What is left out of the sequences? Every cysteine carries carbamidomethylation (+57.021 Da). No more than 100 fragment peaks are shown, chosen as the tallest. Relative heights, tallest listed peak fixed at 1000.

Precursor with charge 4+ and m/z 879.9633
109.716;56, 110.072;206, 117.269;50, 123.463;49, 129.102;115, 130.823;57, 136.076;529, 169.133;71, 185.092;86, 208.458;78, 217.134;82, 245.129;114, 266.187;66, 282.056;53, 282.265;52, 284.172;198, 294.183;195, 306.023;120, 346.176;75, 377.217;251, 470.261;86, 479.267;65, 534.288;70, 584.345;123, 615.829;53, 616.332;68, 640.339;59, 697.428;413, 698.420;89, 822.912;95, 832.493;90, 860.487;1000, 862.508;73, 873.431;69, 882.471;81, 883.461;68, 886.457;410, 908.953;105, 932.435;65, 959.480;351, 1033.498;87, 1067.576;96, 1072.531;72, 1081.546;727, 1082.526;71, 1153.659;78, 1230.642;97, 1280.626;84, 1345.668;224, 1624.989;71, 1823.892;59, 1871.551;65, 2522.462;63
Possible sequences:
1) KVDIAGIYPPVTTPFTATAEVDYGKLEENLHK (confidence 99%)
Modifications: none
Chemical formula: C161H250N38O50
Calculated monoisotopic mass: 3515.8188 Da
Mass error: +1.5 ppm
Intensity explained: 78%
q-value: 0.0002
Protein's organism: Homo sapiens
Residues whose order the peaks leave open: K1-G6, P10-V11, P14-F15, A19-V21, G24-K25, L26-E27, E28-L30, H31-K32
Annotated peaks:
y2 284.172
y5 640.339
y7 882.471
y9 1067.576
y9^2+ 534.288
y10 1230.642
y10^2+ 615.829
y11 1345.668
y14^2+ 822.912
y15^2+ 873.431
y16^2+ 908.953
y17^2+ 959.480
y19^2+ 1081.546
y23^2+ 1280.626
y24^3+ 886.457
b6 584.345
b7 697.428
b8 860.487
b9^2+ 479.267
b11 1153.659
y1-H2O 129.102
y19-H2O^2+ 1072.531
b9-H2O^2+ 470.261
a8 832.493
int. PF-CO 217.134
int. PF 245.129
int. PPV 294.183
int. TPF 346.176
immonium H 110.072
immonium Y 136.076
y10^2+ isotope 616.332

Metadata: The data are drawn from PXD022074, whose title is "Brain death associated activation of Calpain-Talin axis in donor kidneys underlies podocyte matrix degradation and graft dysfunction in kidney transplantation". Species sampled: Homo sapiens. Conditions of this sample: run type: fraction series; material: kidney cortex biopsy, pooled; fraction: gel slice 16. The peptides result from digestion with trypsin. Instrument: Q Exactive HF.